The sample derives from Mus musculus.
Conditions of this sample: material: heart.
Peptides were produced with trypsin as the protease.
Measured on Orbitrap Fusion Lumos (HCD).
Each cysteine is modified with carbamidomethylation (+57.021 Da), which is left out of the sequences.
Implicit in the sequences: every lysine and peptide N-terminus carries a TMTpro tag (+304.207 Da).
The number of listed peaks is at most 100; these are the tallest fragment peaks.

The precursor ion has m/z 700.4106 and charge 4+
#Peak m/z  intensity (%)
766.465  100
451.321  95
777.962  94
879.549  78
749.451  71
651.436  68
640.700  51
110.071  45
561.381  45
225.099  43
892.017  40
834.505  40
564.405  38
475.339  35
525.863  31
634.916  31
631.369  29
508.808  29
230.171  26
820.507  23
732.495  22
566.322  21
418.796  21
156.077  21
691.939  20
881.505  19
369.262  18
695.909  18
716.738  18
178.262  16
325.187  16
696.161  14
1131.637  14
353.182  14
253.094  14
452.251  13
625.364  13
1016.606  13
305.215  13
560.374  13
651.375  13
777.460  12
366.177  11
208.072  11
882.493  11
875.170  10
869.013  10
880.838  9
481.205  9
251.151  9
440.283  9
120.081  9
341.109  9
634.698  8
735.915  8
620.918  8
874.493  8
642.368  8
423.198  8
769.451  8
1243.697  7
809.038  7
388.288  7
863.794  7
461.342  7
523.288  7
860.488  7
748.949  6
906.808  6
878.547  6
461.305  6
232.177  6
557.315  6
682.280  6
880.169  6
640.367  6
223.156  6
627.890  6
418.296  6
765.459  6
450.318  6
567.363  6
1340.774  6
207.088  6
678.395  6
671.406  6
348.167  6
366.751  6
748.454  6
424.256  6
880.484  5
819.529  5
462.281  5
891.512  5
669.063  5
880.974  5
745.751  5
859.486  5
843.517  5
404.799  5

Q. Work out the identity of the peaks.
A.
451.321  y1 +K
564.405  y2 +L
651.436  y3 +S
766.465  y4 +D
879.549  y5 +L
1016.606  y6 +H
508.808  y6 2+
1131.637  y7 +N(deam)
566.322  y7 2+
651.375  y9 2+ +GL
369.262  b1 2+ +K
418.796  b2 2+ +V
475.339  b3 2+ +I
525.863  b4 2+ +T
561.381  b5 2+ +A
634.916  b6 2+ +F
691.939  b7 2+ +N
749.451  b8 2+ +D
777.962  b9 2+ +G
834.505  b10 2+ +L
892.017  b11 2+ +N(deam)
640.700  b12 3+ +H
678.395  b13 3+ +L
716.738  b14 3+ +D
745.751  b15 3+ +S
748.454  y4-H2O
557.315  y7-H2O 2+
642.368  y9-H2O 2+
769.451  b9-NH3 2+
695.909  prec-H2O 4+
696.161  prec-NH3 4+
223.156  internal-HL-CO
225.099  internal-N(deam)H-CO
251.151  internal-HL
253.094  internal-N(deam)H
366.177  internal-LN(deam)H
423.198  internal-GLN(deam)H
481.205  internal-N(deam)HLD
110.071  Imm-H
120.081  Imm-F
305.215  intact tag

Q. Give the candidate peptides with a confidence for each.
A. KVITAFNDGLN(deam)HLDSLK (prob. 99%)

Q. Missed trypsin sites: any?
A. The peptide has 1, after K1.